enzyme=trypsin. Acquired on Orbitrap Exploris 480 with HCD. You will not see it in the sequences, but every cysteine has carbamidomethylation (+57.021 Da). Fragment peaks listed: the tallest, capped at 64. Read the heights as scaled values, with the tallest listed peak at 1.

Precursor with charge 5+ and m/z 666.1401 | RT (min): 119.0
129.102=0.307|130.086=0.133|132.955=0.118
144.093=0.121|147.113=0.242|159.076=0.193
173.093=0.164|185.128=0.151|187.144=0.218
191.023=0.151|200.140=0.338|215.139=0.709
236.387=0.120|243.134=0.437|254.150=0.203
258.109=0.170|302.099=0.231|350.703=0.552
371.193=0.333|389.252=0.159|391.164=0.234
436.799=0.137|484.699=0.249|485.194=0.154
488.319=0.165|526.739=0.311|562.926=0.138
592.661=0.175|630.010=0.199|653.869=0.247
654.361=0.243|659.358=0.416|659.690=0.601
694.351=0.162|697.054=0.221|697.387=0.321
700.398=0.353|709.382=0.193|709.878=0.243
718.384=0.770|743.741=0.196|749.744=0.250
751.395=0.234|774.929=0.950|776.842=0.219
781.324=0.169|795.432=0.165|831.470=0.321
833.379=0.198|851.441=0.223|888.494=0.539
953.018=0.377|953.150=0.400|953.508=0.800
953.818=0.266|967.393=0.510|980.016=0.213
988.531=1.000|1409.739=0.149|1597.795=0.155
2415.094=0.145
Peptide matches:
  LEQVSSDEGIGTLAENLLEALREHPDVNKK, carrying a sodium ion in place of a proton (+21.982 Da) at an undetermined site, 90%
Assigned peaks:
  147.113 y1
  389.252 y3
  488.319 y4
  700.398 y6
  350.703 y6^2
  653.869 y11^2
  718.384 y12^2
  774.929 y13^2
  831.470 y14^2
  888.494 y15^2
  592.661 y15^3
  953.018 y16^2
  988.531 y17^2
  659.358 y17^3
  697.054 y18^3
  749.744 y20^3
  953.150 y26^3
  243.134 b2
  371.193 b3
  967.393 b9
  129.102 y1-18
  130.086 y1-17
  709.382 y12-18^2
  709.878 y12-17^2
  980.016 y17-17^2
  215.139 a2
  159.076 int(GT)
  185.128 int(LA)
  258.109 int(EQ)
  659.690 y17^3 M+1
  697.387 y18^3 M+1